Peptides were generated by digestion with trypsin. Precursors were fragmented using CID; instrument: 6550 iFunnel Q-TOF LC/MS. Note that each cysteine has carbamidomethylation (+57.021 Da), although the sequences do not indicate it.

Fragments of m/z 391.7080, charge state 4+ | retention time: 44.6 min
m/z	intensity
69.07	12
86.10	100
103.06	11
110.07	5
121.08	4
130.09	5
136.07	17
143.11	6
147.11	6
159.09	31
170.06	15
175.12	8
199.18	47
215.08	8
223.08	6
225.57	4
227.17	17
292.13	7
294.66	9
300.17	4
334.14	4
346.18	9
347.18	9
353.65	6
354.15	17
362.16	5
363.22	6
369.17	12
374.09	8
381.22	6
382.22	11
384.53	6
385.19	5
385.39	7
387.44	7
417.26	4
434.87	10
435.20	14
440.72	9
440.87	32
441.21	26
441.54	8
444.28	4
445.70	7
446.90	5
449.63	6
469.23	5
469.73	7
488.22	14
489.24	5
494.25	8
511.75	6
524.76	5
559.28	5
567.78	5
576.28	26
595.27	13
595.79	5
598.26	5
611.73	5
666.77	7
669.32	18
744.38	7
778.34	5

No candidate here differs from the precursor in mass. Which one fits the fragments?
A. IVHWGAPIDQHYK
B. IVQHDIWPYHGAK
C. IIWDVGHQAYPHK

C, IIWDVGHQAYPHK.

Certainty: 99%
Interpreted peaks: immonium L/I (86.10); y1-NH3 (130.09); immonium Y (136.07); y1 (147.11); immonium W (159.09); a2 (199.18); y9+++ (346.18); y3-H2O (363.22); y3 (381.22); y10+++ (384.53); y7++ (440.72); y8++ (469.23); y10++ (576.28); y11++ (669.32)